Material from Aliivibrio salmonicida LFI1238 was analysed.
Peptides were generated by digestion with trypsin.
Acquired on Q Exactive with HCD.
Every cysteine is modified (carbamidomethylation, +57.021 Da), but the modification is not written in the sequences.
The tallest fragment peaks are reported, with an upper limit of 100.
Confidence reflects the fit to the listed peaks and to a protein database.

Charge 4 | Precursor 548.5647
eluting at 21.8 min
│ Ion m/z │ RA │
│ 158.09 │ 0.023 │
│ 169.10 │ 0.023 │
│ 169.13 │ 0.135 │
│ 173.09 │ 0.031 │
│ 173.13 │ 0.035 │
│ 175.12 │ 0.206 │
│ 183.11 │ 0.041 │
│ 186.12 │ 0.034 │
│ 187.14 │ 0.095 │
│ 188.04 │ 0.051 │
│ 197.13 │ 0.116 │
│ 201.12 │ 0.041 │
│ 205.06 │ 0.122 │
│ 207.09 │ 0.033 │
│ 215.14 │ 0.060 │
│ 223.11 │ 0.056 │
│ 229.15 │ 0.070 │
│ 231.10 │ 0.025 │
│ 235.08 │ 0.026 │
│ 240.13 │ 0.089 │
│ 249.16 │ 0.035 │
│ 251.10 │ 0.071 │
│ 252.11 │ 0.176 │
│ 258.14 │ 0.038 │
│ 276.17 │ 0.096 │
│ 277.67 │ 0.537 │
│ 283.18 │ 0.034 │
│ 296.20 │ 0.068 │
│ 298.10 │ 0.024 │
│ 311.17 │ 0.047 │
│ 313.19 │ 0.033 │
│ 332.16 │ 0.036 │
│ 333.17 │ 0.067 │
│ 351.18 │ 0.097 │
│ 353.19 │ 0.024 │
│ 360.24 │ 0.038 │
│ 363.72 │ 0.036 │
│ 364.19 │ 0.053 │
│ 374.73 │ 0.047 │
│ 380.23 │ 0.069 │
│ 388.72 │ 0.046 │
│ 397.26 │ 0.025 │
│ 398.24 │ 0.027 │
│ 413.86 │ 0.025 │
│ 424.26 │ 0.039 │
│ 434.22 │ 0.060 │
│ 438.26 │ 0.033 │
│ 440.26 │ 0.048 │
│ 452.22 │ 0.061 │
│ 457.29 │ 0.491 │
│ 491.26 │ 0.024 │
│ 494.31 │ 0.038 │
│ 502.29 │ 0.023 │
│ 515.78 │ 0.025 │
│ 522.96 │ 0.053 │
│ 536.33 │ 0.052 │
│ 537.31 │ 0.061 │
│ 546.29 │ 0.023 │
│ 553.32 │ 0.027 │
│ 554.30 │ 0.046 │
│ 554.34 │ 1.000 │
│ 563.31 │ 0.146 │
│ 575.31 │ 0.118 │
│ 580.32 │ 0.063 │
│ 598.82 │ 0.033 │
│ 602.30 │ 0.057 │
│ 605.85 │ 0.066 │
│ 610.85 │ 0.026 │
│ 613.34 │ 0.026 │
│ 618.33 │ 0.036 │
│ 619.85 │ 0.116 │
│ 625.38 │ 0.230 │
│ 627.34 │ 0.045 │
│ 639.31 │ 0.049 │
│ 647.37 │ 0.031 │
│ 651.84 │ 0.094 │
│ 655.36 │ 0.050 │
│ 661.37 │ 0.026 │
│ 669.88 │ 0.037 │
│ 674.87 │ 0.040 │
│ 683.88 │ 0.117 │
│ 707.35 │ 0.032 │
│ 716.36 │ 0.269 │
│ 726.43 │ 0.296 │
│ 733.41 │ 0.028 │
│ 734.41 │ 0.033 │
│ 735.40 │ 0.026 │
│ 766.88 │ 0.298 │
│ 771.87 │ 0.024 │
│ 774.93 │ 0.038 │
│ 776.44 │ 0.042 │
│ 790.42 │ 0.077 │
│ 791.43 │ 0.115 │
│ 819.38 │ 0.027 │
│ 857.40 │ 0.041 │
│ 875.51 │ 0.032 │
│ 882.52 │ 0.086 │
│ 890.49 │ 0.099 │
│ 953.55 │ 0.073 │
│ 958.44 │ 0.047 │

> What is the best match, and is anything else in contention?
1. HNVTKPVVSYIAGVTAPPGKR [firm]

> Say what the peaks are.
554.34 = y5+, 277.67 = y5++, 457.29 = y4+, 726.43 = y7+, 625.38 = y6+, 175.12 = y1+, 252.11 = b2+, 563.31 = b10++, 169.13 = int PV-CO, 683.88 = b13++, 197.13 = int PV, 619.85 = b11++, 351.18 = b3+, 240.13 = int GVT-H2O, 882.52 = y9+, 953.55 = y10+, 251.10 = int SY, 229.15 = y4++, 380.23 = int PPGK, 296.20 = int PVV, 333.17 = b3-H2O+, 580.32 = b5+, 537.31 = y5-NH3+, 452.22 = b4+, 434.22 = b4-H2O+, 223.11 = int SY-CO, 364.19 = int SYI, 522.96 = b15+++, 655.36 = b12++, 440.26 = y4-NH3+, 554.30 = b10-H2O++, 388.72 = b7++, 776.44 = b7+, 183.11 = int VT-H2O, 201.12 = int VT, 674.87 = b13-H2O++, 774.93 = b15-H2O++, 258.14 = int GVT, 360.24 = y3+, 363.72 = y7++, 173.13 = int VT-CO, 186.12 = int GK, 283.18 = int PGK, 313.19 = y6++, 438.26 = b8++, 875.51 = b8+, 173.09 = int TA, 733.41 = b14++, 235.08 = b2-NH3+, 610.85 = b11-H2O++, 158.09 = y1-NH3+, 169.10 = int AP, 546.29 = int PVVSY